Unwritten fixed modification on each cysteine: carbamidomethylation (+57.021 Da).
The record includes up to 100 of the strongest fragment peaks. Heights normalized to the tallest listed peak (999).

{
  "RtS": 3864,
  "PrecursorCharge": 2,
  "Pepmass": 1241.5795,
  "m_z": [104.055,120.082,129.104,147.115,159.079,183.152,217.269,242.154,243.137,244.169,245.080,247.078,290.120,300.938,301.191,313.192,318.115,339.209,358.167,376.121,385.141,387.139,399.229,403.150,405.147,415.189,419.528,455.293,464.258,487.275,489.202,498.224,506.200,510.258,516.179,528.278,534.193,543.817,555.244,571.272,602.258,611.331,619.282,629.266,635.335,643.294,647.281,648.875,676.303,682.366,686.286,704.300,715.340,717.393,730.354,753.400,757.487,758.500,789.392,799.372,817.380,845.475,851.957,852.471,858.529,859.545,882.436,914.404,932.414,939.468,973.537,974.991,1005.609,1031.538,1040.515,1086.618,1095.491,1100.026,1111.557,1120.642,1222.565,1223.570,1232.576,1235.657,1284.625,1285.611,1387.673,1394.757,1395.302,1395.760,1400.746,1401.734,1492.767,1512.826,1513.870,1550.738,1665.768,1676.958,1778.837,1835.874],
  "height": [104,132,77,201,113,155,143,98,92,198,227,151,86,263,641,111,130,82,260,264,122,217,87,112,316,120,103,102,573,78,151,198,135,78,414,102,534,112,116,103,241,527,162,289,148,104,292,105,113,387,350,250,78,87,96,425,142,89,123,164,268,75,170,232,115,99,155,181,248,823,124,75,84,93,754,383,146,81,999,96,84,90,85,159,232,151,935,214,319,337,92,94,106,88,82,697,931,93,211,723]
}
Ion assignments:
104.055 imm(M)
120.082 imm(F)
129.104 y1-H2O+
147.115 y1+
159.079 b2+
243.137 internal-EL
244.169 y2+
245.080 internal-DE
247.078 internal-MD
290.120 b3+
301.191 y3+
318.115 internal-AMD
358.167 internal-DEL
376.121 internal-MDE
387.139 b4-H2O+
399.229 internal-LGLD
405.147 b4+
415.189 internal-DELG
464.258 y4+
506.200 a5+
516.179 b5-H2O+
534.193 b5+
611.331 y5+
619.282 a6+
629.266 b6-H2O+
647.281 b6+
676.303 a7+
682.366 y6+
686.286 b7-H2O+
704.300 b7+
753.400 y7+
789.392 a8+
799.372 b8-H2O+
817.380 b8+
882.436 y8+
914.404 b9-H2O+
932.414 b9+
939.468 y9+
974.991 y18++
1040.515 y10+
1095.491 b10+
1111.557 y11+
1223.570 y12-NH3+
1232.576 p-H2O++
1387.673 y13+
1550.738 y14+
1665.768 y15+
1778.837 y16+
1835.874 y17+
Suggested sequence: SAMDELGLDYFEATGEAAFYGPK (confident)
PTMs: none | Chemical formula: C112H160N24O38S | Theoretical neutral mass: 2481.1046 Da | Precursor error: +16.0 ppm | Intensity explained: 69% | Source protein: Threonine--tRNA ligase (thrS, A0AAW9KAG6) | Organism: Carnobacterium maltaromaticum | Order not fixed by the main ion series: S1-A2, F11-E12

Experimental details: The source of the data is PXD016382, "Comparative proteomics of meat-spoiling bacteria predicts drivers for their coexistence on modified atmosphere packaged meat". Sample details: material: bacterial cells; medium: meat simulation medium; time: exponential growth phase. Cleavage enzyme: trypsin. MS instrument: Q Exactive HF-X | fragmentation: HCD.